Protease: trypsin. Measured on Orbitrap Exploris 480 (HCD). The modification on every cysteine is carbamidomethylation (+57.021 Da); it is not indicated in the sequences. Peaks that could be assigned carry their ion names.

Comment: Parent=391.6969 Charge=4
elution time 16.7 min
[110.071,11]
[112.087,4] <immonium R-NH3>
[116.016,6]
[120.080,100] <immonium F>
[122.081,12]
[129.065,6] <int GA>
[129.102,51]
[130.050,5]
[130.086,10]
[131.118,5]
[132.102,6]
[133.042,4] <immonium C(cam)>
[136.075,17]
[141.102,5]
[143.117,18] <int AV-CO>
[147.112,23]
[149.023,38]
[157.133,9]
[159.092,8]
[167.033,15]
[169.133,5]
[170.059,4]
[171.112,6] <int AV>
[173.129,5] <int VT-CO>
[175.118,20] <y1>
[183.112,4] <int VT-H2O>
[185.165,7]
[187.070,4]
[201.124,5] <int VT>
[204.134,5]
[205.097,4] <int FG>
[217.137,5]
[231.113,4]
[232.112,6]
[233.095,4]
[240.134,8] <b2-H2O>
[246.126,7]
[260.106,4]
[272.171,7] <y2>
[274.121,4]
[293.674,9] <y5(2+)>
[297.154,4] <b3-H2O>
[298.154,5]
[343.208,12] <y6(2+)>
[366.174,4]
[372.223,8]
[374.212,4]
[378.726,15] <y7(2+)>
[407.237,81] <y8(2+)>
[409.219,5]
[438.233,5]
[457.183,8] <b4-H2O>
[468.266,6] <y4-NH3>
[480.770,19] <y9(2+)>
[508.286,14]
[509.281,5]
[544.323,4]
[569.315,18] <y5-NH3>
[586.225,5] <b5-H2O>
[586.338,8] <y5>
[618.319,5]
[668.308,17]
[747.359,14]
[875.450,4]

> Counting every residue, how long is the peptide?
Length: 14 residues.

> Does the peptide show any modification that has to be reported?
Negative.

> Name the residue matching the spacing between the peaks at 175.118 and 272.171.
Difference 97.053, in line with proline (P) (residue mass 97.053).

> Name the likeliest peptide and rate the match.
1. EKGCEFGAVTGRPR, very strong, 99%